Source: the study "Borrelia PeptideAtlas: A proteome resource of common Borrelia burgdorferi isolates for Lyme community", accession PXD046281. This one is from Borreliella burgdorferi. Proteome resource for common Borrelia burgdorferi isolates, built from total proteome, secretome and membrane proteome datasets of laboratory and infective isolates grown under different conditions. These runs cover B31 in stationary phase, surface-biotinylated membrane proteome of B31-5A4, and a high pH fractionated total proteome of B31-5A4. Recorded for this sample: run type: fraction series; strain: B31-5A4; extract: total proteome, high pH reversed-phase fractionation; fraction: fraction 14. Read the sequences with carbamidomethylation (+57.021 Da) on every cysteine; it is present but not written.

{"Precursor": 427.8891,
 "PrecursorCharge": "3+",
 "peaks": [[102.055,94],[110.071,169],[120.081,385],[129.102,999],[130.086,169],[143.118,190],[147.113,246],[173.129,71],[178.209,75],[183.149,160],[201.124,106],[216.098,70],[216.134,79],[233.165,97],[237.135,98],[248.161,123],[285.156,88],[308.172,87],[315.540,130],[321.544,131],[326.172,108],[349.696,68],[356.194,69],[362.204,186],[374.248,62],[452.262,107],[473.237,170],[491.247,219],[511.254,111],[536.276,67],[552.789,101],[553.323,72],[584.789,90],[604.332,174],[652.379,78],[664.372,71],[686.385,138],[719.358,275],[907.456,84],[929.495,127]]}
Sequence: LFNNEKEM(ox)IK
Chance of being right: 99%
PTMs: oxidation on M8
Monoisotopic mass: 1280.6435 Da
Precursor error: +1.6 ppm
Cleavages seen: 6 of 9
Labelled peaks: {"y1-H2O": 129.102, "imm(F)": 120.081, "y1": 147.113, "y1-NH3": 130.086, "y8++": 511.254, "y9-CH4SO++": 552.789, "a2": 233.165, "imm(E)": 102.055, "y9++": 584.789, "y7": 907.456, "y5": 664.372, "y4": 536.276}